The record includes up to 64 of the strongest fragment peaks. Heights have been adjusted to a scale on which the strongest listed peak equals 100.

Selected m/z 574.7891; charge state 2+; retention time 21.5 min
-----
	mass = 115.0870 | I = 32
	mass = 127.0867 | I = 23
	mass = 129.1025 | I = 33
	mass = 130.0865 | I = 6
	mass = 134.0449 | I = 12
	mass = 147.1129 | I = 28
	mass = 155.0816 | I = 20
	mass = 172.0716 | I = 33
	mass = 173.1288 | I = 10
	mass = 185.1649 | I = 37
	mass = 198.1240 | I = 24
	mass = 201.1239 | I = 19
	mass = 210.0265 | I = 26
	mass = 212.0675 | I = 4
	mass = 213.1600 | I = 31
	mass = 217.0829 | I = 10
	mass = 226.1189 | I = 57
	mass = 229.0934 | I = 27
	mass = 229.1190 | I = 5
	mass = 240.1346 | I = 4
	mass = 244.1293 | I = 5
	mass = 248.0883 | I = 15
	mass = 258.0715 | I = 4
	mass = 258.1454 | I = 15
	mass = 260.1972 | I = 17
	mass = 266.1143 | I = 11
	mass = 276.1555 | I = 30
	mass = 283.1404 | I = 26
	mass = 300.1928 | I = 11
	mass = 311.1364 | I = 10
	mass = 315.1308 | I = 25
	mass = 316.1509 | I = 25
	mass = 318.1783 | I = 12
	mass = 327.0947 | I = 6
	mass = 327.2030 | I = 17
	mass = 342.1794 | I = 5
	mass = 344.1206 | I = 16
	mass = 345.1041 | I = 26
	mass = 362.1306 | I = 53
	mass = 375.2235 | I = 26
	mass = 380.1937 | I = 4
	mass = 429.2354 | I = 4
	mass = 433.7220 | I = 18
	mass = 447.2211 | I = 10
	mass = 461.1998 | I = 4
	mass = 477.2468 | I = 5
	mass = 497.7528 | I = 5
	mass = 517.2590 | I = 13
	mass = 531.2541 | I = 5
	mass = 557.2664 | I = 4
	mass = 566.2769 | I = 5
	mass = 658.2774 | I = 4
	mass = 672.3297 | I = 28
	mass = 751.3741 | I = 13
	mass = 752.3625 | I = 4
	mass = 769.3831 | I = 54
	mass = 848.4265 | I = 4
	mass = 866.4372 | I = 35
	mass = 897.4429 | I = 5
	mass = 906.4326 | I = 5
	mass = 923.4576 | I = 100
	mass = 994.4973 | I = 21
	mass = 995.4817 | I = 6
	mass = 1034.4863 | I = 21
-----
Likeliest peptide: PQGPPPQEGNK
Conf.: 0.99
Mods: none
Molecular formula: C49H77N15O17
Theoretical neutral mass: 1147.5622 Da
Error: +1.3 ppm
Explained intensity: 53%
Organism: Homo sapiens
Order not shown by the fragments: P1-Q2, P6-Q7, G9-N10
What each peak is:
internal-GP-CO: 127.09
y1-H2O+: 129.10
y1-NH3+: 130.09
y1+: 147.11
internal-GP: 155.08
internal-GN: 172.07
a2+: 198.12
b2+: 226.12
y2-NH3+: 244.13
b3-NH3+: 266.11
b3+: 283.14
internal-QEG: 315.13
y3+: 318.18
b4+: 380.19
y8++: 433.72
y4+: 447.22
b5+: 477.25
y10-H2O++: 517.26
b6-NH3+: 557.27
precursor-NH3++: 566.28
y6+: 672.33
y7-H2O+: 751.37
y7-NH3+: 752.36
y7+: 769.38
y8-H2O+: 848.43
y8+: 866.44
y9-NH3+: 906.43
y9+: 923.46
y10-NH3+: 1034.49

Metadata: This sample is of Homo sapiens origin. Sample details: material: stimulated saliva; extract: LysC and trypsin digest; method: nano-LC C18 reversed phase, Q Exactive HF, top12 DDA HCD. Proteolysis was carried out with trypsin. Fragmented by HCD.